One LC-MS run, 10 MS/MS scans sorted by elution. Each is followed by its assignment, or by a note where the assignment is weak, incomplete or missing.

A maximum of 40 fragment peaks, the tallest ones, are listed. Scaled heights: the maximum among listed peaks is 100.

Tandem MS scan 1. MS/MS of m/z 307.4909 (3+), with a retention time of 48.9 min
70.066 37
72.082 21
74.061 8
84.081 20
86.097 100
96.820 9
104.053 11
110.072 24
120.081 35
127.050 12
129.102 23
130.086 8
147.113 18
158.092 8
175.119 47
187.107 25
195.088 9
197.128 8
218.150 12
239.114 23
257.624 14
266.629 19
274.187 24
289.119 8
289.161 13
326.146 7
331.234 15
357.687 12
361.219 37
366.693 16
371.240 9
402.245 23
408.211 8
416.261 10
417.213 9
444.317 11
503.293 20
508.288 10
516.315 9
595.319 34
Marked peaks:
immonium V 72.082
immonium T 74.061
immonium H 110.072
immonium F 120.081
y1-NH3 158.092
y1 175.119
y2 274.187
y5-H2O++ 289.161
b3 326.146
y6-H2O++ 357.687
y3 361.219
y6++ 366.693
y7-H2O++ 408.211
y7++ 417.213
y4 508.288
y5 595.319
Putative peptide: STHSFSVR (prob. 0.99)

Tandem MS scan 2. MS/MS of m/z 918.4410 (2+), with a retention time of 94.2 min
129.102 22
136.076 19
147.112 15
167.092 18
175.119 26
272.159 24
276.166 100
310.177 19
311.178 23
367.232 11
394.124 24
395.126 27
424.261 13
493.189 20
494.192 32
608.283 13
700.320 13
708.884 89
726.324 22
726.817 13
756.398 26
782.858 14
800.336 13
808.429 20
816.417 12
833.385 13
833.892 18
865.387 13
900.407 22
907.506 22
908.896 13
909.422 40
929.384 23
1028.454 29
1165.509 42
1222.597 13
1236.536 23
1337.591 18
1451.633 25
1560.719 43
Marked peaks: none made
Putative peptide: none found

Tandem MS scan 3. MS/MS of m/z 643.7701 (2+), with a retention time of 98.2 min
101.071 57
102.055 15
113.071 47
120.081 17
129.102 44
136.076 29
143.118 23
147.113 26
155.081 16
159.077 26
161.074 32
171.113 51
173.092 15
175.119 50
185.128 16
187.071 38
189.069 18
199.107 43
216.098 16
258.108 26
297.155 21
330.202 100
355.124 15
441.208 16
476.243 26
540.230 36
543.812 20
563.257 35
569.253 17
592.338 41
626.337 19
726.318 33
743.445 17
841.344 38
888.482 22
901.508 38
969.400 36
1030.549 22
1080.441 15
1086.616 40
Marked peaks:
immonium Q 101.071
immonium Y 136.076
a2 161.074
y1 175.119
b2 189.069
y8-H2O++ 540.230
y4 563.257
y5 726.318
y6 841.344
y7 969.400
y8-NH3 1080.441
Putative peptide: GMQQDYSWDR with an M+1 precursor (prob. 0.99)

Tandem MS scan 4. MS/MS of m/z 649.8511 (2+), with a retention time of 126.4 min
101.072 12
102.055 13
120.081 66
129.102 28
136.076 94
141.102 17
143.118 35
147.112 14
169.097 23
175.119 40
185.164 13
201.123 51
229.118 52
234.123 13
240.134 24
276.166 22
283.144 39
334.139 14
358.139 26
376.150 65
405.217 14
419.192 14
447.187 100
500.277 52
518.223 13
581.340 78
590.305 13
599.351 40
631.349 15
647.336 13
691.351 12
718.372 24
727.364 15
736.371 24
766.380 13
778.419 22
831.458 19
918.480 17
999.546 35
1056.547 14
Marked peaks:
y1-H2O 129.102
y1 147.112
a2 201.123
b2 229.118
int APA 240.134
y10++ 500.277
y6 647.336
y7 718.372
y8 831.458
y10 999.546
Putative peptide: DIAPALALNTN[+0.9840]GK (prob. 0.65); DIAPALALN[+0.9840]TNGK (prob. 0.30)
The peaks do not settle the modification site.

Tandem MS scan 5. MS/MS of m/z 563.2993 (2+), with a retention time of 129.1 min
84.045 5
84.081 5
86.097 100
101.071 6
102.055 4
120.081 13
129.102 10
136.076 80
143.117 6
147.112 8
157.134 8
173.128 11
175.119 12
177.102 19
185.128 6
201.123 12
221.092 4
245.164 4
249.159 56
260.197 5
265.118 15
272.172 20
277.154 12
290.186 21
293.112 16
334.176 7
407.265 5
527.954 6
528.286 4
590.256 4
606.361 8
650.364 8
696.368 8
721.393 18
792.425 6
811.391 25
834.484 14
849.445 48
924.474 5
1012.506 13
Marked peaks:
immonium K-NH3 84.081
immonium L/I 86.097
immonium F 120.081
y1-H2O 129.102
immonium Y 136.076
y1 147.112
int YG 221.092
a2 249.159
y2 260.197
b2 277.154
b3 334.176
y3 407.265
y6 606.361
y7 721.393
y8 792.425
y9 849.445
y10 1012.506
Putative peptide: IYGADGAAFLK (prob. 0.99)

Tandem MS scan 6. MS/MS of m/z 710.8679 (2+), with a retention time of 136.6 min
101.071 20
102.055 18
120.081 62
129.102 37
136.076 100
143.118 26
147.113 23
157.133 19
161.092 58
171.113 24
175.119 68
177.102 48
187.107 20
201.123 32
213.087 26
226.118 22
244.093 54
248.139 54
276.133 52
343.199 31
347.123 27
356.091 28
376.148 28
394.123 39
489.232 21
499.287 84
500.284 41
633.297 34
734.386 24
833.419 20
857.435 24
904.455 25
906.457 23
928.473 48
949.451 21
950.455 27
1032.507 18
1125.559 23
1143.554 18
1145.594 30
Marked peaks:
immonium Q 101.071
immonium E 102.055
immonium F 120.081
y1-H2O 129.102
immonium Y 136.076
y1 147.113
a1 177.102
a2 248.139
b2 276.133
y7 833.419
y8 904.455
y9 1032.507
b10 1145.594
Putative peptide: [+57.0215]-FALQALYGHSEK (prob. 0.35); something unlisted (prob. 0.65)

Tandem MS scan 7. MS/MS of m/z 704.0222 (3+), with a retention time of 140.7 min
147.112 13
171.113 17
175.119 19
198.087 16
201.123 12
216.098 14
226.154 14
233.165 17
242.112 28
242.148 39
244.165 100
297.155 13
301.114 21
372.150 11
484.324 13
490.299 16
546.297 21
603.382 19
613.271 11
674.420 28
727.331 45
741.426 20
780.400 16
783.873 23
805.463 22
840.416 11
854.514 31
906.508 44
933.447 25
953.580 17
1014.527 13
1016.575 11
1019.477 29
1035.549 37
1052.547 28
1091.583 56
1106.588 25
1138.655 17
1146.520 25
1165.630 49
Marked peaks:
y1 147.112
y2-H2O 226.154
b3-H2O 242.112
y2 244.165
b11++ 613.271
b13++ 727.331
b14++ 783.873
b15++ 840.416
b17++ 933.447
Putative peptide: GTTAHEDRDLELDLLADPK with an M+1 precursor (prob. 0.90)

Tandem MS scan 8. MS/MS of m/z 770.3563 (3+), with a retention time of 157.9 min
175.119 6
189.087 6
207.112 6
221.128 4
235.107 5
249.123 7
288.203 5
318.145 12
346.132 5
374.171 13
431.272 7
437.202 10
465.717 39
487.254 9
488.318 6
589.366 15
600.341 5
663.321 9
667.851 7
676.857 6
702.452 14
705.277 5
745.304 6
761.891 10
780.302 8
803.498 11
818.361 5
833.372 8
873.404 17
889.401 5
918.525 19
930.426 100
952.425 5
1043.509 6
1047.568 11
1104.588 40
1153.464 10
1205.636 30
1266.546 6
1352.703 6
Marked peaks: none made
Putative peptide: unassigned

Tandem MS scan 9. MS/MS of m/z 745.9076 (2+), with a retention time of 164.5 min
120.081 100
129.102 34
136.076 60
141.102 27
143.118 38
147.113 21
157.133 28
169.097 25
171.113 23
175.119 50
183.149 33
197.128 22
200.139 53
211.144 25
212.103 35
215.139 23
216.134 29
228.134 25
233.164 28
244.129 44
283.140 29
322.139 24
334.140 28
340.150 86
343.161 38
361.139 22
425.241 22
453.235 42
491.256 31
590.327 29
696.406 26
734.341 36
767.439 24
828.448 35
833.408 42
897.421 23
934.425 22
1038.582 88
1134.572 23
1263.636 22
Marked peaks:
immonium F 120.081
y1-H2O 129.102
immonium Y 136.076
y1 147.113
b3 334.140
y6 696.406
y7 767.439
Putative peptide: FEGLYIAPQLNPK with an M+1 precursor (prob. 0.60); something unlisted (prob. 0.40)

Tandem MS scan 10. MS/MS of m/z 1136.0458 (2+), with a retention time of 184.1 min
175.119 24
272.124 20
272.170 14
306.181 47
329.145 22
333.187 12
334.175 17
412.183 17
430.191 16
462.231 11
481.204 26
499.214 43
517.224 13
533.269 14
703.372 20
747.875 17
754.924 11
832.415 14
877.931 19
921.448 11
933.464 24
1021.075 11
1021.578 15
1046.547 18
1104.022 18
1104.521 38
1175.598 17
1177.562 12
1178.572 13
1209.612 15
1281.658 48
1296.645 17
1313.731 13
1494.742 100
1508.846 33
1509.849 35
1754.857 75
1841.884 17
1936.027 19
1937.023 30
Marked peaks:
y1 175.119
b2 272.124
b3 329.145
y3 333.187
b4-H2O 412.183
b4 430.191
y4 462.231
b5-H2O 499.214
b5 517.224
y5 533.269
y7 703.372
y14++ 747.875
y8 832.415
y16++ 877.931
y17++ 921.448
y9 933.464
y10 1046.547
y11 1209.612
y12 1296.645
y14 1494.742
y16 1754.857
y17 1841.884
Putative peptide: [+57.0215]-VDGTSPYPTSYLTEGLAEASR (prob. 0.65); VD[+57.0215]GTSPYPTSYLTEGLAEASR (prob. 0.05); something unlisted (prob. 0.30)
The peaks do not settle the modification site.

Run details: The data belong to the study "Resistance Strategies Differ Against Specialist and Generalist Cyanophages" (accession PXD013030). The proteins had been digested by trypsin. The measurements used Q Exactive as the mass spectrometer and HCD for fragmentation.